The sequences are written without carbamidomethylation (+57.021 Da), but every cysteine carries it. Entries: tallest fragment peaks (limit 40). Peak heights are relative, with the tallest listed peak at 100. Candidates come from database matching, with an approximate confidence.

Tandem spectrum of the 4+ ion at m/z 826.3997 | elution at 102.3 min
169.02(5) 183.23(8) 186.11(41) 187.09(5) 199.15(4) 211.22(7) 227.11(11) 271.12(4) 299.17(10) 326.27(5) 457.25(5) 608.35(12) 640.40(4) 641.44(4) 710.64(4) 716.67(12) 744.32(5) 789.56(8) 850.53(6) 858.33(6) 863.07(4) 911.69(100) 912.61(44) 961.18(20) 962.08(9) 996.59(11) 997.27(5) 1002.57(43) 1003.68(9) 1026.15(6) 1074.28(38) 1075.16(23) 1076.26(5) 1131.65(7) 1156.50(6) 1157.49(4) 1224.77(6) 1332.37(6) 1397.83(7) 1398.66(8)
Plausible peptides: {"ANIPIMDTGENPEVPFPRDMIDLEANFEK": "90%"}
Modified residues: none | Chemical formula: C145H224N36O48S2 | Theoretical neutral mass: 3301.5635 Da | Precursor error: +1.9 ppm | Intensity explained: 66% | From protein: V-type proton ATPase 116 kDa subunit a 1 (Atp6v0a1, Q9Z1G4) | Location: 75-103 | Taxon: Mus musculus | Order taken from the database: A1-N2, P4-I5, D7-G9, E10-N11, P12-E13, P17-D22, L23-E24, A25-K29
Peak labels: b2-NH3 (169.02) | b2 (186.11) | a3 (271.12) | b3 (299.17) | b9²⁺ (457.25) | y5 (608.35) | b6 (640.40) | y18³⁺ (716.67) | y13²⁺ (789.56) | y7 (850.53) | y14²⁺ (863.07) | y15²⁺ (911.69) | y16²⁺ (961.18) | y26-NH3³⁺ or y26-H2O³⁺ (996.59) | y26³⁺ (1002.57) | y18²⁺ (1074.28) | b11 (1156.50) | b11+i (1157.49) | y23²⁺ (1332.37) | y24²⁺ (1397.83)

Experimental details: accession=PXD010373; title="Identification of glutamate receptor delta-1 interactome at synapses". Species: Mus musculus. Enzyme used for proteolysis: trypsin. MS2 spectra: HCD, acquired on Orbitrap Fusion Lumos. Fragment tolerance: 0.5 m/z.